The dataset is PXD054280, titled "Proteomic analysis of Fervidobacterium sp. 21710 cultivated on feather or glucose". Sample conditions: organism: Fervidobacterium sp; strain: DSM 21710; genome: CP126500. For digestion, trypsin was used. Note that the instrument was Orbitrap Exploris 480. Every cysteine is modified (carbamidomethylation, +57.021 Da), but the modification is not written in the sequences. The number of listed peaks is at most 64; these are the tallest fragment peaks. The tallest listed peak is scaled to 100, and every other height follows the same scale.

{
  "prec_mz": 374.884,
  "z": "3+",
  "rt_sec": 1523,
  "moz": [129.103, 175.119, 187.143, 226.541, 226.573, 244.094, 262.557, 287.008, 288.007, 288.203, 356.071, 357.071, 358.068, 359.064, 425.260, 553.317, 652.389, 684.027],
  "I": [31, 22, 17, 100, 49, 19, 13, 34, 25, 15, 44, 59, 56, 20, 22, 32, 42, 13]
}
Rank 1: KAGDVVQHLR
Estimated probability: 99%
Calculated mass: 1121.6305 Da; Intensity explained: 25%; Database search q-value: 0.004; Source protein: EF-hand domain-containing protein (ENT78_06540, A0A7V4NFN0); Location: 399-408; Peptide ends: one end was not made by the enzyme; Stretches of unproven order: K1-V5
What each peak is: y5 at 652.389, y4 at 553.317, y3 at 425.260, y1 at 175.119, int(AGD) at 244.094, y2 at 288.203